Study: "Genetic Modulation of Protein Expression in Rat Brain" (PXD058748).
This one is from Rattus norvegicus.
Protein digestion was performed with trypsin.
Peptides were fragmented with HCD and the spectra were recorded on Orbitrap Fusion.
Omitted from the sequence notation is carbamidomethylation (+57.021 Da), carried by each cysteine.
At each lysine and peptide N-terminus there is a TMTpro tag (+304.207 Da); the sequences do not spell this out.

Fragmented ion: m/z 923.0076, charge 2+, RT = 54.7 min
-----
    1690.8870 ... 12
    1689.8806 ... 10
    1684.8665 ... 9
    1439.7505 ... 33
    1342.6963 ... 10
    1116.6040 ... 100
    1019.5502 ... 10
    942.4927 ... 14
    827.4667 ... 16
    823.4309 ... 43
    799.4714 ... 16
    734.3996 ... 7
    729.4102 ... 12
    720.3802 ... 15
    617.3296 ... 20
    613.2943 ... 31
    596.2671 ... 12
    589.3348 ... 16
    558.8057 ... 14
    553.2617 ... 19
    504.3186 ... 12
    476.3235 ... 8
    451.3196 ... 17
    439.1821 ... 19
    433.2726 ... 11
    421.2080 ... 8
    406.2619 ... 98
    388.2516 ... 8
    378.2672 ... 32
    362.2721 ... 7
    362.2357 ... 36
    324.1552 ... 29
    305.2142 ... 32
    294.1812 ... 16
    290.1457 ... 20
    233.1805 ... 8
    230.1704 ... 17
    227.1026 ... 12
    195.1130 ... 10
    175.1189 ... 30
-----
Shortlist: {"TPPEPPVPLPPEDR": "99%"}
Formula: C78[13C]7H134N18[15N]2O25; Precursor error: +0.1 ppm; Share of listed intensity explained: 73%; Bonds covered: 8 of 13; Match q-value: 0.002; Species: Rattus norvegicus
Interpreted peaks:
y(1): 175.1189
int(PP): 195.1130
int(PE): 227.1026
y(2): 290.1457
int(PPV): 294.1812
intact tag: 305.2142
int(PPE): 324.1552
a(1): 378.2672
b(1): 406.2619
int(PPEP): 421.2080
int(PPED): 439.1821
int(PPVPL): 504.3186
y(10)^2: 558.8057
y(5)-NH3: 596.2671
y(5): 613.2943
int(PPEPPV): 617.3296
y(13)^2: 720.3802
b(4): 729.4102
y(7): 823.4309
y(9): 1019.5502
y(10): 1116.6040
y(12): 1342.6963
y(13): 1439.7505